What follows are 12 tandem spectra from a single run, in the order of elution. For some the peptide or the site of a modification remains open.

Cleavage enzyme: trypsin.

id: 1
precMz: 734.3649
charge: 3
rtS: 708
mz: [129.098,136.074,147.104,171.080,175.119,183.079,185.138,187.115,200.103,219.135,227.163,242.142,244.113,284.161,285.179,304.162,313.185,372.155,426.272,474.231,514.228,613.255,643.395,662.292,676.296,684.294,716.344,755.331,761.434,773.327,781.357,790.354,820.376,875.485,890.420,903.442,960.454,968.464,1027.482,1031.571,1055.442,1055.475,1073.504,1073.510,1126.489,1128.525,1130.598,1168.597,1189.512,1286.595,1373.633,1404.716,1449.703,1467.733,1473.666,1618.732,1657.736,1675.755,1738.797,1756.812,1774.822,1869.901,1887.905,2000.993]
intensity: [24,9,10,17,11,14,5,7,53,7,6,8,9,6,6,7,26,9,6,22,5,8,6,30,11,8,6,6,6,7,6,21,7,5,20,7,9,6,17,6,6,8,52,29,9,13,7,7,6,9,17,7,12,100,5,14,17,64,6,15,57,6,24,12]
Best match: AQIIVGGSTSGTTHTINEEER with an M+1 precursor
Estimated confidence: very high, 99%
Fragment annotation:
175.119  y1
183.079  b2-NH3
200.103  b2
304.162  y2
313.185  b3
426.272  b4
676.296  y5
781.357  y14(2+)
890.420  y7
1027.482  y8
1128.525  y9
1286.595  y11
1373.633  y12
1618.732  y15
1657.736  y16-H2O
1675.755  y16
1756.812  y17-H2O
1774.822  y17
1869.901  y18-H2O
1887.905  y18
2000.993  y19

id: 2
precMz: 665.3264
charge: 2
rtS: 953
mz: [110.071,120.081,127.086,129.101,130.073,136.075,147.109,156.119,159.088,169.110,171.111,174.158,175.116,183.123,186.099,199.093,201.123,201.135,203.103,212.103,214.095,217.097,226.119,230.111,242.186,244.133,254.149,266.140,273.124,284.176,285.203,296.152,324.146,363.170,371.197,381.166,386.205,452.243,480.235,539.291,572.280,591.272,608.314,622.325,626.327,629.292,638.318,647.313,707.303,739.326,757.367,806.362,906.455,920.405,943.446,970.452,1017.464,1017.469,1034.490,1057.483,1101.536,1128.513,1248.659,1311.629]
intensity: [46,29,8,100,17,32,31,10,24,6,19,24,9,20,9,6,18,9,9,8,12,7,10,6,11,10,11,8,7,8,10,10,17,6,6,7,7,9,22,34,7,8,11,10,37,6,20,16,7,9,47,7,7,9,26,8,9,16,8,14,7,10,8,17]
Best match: LSANWMSPASHK with an M+1 precursor
Estimated confidence: very high, 99%
Fragment annotation:
110.071  Imm-H
129.101  y1-H2O
201.123  b2
254.149  b3-H2O
284.176  y2
371.197  y3
386.205  b4
539.291  y5
572.280  b5
608.314  y6-H2O
626.327  y6
757.367  y7
943.446  y8
1057.483  y9
1128.513  y10

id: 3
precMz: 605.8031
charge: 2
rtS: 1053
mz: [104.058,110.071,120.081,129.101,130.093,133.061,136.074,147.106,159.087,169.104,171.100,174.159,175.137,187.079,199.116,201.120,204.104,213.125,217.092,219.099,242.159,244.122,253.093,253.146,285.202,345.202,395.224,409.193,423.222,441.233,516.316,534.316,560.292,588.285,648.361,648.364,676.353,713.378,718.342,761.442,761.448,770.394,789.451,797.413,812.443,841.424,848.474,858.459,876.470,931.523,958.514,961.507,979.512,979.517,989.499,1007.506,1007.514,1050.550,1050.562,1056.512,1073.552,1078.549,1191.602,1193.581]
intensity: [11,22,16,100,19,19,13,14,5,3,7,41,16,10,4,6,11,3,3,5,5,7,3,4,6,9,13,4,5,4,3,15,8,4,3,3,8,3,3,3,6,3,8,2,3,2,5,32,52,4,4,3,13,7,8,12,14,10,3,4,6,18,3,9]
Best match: HDRPGLLSMAN
Estimated confidence: very high, 99%
Fragment annotation:
110.071  Imm-H
133.061  y1
253.093  b2
395.224  b7(2+)
409.193  b3
648.361  a6
676.353  b6
848.474  a8
858.459  b8-H2O
876.470  b8
958.514  y9
979.517  a9
989.499  b9-H2O
1007.506  b9
1050.550  a10
1056.512  y10-NH3
1073.552  y10
1078.549  b10

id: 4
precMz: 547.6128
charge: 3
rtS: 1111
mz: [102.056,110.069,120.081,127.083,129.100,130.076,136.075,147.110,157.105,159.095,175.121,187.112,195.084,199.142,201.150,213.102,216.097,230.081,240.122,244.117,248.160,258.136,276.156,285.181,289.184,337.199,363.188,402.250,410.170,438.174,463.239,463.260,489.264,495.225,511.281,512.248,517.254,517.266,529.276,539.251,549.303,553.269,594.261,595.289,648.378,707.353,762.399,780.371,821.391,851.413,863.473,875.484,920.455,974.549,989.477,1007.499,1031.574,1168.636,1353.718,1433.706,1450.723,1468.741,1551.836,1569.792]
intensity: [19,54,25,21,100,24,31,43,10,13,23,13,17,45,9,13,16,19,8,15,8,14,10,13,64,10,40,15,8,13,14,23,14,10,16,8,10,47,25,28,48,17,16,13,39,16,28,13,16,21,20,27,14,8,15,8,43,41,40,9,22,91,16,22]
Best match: ATN(deam)GGAHGVINVSVSEK
Estimated confidence: high, 90%
Fragment annotation:
102.056  Imm-E
147.110  y1
276.156  y2
363.188  y3
762.399  y7
875.484  y8
974.549  y9
1031.574  y10
1168.636  y11
1353.718  y14
1450.723  y15-H2O
1468.741  y15
1569.792  y16

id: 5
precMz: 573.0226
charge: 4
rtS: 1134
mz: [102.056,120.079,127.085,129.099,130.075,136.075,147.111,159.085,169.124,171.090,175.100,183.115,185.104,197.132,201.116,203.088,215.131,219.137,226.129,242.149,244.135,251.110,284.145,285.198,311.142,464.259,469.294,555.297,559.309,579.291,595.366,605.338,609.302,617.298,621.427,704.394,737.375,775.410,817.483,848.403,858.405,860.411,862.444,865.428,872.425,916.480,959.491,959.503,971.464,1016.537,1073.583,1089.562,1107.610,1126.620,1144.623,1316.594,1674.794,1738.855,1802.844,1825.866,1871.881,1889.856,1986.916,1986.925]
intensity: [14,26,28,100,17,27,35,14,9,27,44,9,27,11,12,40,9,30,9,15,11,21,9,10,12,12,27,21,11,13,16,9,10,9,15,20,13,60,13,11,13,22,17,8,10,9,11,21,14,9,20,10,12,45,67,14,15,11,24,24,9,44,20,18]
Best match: AMVPSGASTGIHEALEM(ox)RDGDK with an M+1 precursor
Estimated confidence: moderate, 75%
Alternative assignments: anything else - very low, 25%
Fragment annotation:
102.056  Imm-E
147.111  y1
203.088  b2
284.145  b3-H2O
1316.594  y11
1674.794  y15
1802.844  y17
1825.866  y18-CH4SO
1871.881  y18-H2O
1889.856  y18
1986.916  y19

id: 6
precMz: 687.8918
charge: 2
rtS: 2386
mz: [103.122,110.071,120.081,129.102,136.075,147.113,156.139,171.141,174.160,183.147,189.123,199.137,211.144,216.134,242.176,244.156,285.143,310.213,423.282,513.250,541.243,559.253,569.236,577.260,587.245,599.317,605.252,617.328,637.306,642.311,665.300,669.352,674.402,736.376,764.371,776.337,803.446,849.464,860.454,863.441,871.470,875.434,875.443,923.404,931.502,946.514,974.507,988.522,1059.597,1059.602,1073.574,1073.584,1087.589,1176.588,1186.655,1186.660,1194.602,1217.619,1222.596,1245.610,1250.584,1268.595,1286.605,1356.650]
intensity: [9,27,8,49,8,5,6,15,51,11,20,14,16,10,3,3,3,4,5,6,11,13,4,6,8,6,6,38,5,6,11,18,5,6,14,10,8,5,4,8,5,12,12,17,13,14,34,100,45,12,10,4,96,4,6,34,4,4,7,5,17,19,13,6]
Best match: LPLVGGHEGAGVVVA
Estimated confidence: very high, 98%
Fragment annotation:
110.071  Imm-H
183.147  a2
189.123  y2
211.144  b2
310.213  int. PLV
674.402  b7
803.446  b8
860.454  b9
931.502  b10
988.522  b11
1059.597  a12
1087.589  b12
1186.660  b13

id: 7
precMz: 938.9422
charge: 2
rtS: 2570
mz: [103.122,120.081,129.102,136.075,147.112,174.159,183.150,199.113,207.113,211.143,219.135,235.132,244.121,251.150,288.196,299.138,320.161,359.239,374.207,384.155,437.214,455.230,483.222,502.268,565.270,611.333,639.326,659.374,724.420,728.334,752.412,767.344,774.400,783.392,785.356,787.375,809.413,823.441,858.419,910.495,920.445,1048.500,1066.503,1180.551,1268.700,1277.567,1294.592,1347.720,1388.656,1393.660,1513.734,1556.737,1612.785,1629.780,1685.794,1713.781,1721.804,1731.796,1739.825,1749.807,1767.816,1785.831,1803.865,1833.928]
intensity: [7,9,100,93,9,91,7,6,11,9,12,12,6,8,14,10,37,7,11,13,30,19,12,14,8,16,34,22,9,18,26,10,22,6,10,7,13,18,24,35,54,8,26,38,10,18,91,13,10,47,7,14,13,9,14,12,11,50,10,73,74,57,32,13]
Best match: VGYYVNNEYDLEELR with an M+1 precursor
Estimated confidence: very high, 99%
Fragment annotation:
129.102  a2
136.075  Imm-Y
320.161  b3
384.155  int. GYY
455.230  a4
483.222  b4
659.374  y5
774.400  y6
920.445  y7-NH3
1048.500  y8-H2O
1066.503  y8
1180.551  y9
1277.567  y10-NH3
1294.592  y10
1393.660  y11
1556.737  y12

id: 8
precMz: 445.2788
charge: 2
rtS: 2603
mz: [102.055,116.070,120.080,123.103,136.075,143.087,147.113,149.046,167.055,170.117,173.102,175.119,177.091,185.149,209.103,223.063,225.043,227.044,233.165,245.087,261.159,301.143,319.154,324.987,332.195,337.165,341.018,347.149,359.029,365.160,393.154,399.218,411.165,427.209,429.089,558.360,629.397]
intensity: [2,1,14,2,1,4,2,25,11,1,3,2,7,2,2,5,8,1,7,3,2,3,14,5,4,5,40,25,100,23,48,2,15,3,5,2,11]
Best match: FLAILGGAK
Estimated confidence: very low, 35%
Alternative assignments: anything else - moderate, 65%
Fragment annotation:
120.080  Imm-F
147.113  y1
233.165  a2
261.159  b2
332.195  b3
558.360  b5
629.397  y7

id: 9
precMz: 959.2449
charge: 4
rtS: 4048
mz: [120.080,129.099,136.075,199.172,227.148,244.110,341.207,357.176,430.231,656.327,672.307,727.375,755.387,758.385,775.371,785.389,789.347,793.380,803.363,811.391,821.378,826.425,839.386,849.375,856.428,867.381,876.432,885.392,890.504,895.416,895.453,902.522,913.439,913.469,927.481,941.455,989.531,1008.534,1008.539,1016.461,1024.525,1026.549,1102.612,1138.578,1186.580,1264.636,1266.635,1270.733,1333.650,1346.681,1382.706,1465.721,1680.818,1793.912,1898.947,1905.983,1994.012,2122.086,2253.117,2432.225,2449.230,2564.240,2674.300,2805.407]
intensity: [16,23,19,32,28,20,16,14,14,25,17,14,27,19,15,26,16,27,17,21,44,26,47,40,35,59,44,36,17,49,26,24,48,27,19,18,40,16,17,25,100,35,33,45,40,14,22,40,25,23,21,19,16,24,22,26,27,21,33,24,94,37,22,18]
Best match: VSKDPEVASILQDPVMQSILSQAQQNPAALQEHMK with an M+3 precursor
Estimated confidence: very high, 99%
Fragment annotation:
357.176  int. LQD
430.231  b4
656.327  b6
672.307  y5
755.387  b7
785.389  y6
826.425  b8
856.428  y7
895.453  b9-H2O
913.469  b9
927.481  y8
1008.534  b10-H2O
1024.525  y9
1026.549  b10
1138.578  y10
1266.635  y11
1346.681  y24(2+)
1382.706  b13
1465.721  y13
1680.818  y15
1793.912  y16
1994.012  y18
2122.086  y19
2253.117  y20
2432.225  y22-NH3
2449.230  y22
2564.240  y23
2674.300  y24-H2O
2805.407  y25

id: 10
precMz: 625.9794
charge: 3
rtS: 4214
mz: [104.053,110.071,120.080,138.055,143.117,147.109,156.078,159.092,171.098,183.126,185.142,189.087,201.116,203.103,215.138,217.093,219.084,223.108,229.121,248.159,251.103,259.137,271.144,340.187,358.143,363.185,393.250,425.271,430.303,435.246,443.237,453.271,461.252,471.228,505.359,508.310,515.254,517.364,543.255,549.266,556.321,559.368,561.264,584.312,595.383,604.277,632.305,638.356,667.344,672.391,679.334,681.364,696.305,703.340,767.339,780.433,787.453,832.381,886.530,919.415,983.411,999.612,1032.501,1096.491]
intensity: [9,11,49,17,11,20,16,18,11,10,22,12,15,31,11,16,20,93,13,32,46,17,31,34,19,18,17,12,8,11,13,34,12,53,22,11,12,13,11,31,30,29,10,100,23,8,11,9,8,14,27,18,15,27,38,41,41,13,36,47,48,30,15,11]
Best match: MPELIPVLSEAM(ox)WDTK
Estimated confidence: low, 60%
Alternative assignments: MPELIPVLSESMWDTK - very low, 10%; anything else - very low, 30%
Fragment annotation for the first candidate:
104.053  Imm-M
159.092  Imm-W
248.159  y2
340.187  int. PEL
358.143  b3
363.185  y3
453.271  int. PELI
471.228  b4
549.266  y4
584.312  b5
632.305  y5-CH4SO
681.364  b6
696.305  y5
703.340  y6-CH4SO
767.339  y6
780.433  b7
832.381  y7-CH4SO
919.415  y8-CH4SO
983.411  y8
1032.501  y9-CH4SO
1096.491  y9

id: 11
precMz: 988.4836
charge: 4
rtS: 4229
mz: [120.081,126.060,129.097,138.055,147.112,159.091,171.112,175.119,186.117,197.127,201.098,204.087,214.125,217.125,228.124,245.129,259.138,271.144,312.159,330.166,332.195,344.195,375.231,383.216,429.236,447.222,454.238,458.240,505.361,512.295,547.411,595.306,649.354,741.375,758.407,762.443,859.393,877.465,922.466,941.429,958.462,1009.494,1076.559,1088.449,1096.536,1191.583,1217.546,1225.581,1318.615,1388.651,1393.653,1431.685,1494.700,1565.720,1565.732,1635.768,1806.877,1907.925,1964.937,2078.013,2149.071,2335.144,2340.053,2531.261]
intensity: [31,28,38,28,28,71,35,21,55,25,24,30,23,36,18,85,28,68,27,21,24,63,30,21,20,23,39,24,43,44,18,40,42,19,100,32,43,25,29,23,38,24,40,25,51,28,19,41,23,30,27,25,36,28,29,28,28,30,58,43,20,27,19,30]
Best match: VQDW(ox)TNVVVAYEPVWAIGTGLAATSDDAQDIHHSIR
Estimated confidence: moderate, 65%
Alternative assignments: anything else - very low, 35%
Fragment annotation:
159.091  Imm-W
175.119  y1
217.125  y5(3+)
375.231  y3
512.295  y4
649.354  y5
762.443  y6
859.393  b7
877.465  y7
941.429  b8-NH3
958.462  b8
1076.559  y9
1191.583  y10
1393.653  y12
1494.700  y13
1565.732  y14
1806.877  y17
1907.925  y18
1964.937  y19
2078.013  y20
2149.071  y21
2335.144  y22
2531.261  y24

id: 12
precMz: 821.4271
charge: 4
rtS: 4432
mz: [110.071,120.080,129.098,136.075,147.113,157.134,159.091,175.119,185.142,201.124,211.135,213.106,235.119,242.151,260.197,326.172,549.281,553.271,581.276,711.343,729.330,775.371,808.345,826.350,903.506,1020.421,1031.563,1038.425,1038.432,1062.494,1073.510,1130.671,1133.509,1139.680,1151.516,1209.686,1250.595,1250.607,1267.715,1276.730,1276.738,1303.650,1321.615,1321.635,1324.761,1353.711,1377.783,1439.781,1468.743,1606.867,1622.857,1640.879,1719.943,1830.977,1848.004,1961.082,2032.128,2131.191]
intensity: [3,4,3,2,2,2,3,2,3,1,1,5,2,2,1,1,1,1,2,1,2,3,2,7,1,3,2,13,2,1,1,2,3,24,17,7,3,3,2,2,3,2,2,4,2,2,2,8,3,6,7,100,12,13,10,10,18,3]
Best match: HPWEEFPDLVAIQLNDTHPTLAIVELQR with an M+1 precursor
Estimated confidence: high, 90%
Fragment annotation:
110.071  Imm-H
120.080  Imm-F
159.091  Imm-W
175.119  y1
235.119  b2
242.151  int. IQ
326.172  int. PDL
808.345  b6-H2O
826.350  b6
1020.421  b8-H2O
1038.432  b8
1133.509  b9-H2O
1139.680  y10
1151.516  b9
1250.595  b10
1276.738  y11
1321.615  b11
1377.783  y12
1606.867  y14
1719.943  y15
1830.977  y16-NH3
1848.004  y16
1961.082  y17
2032.128  y18
2131.191  y19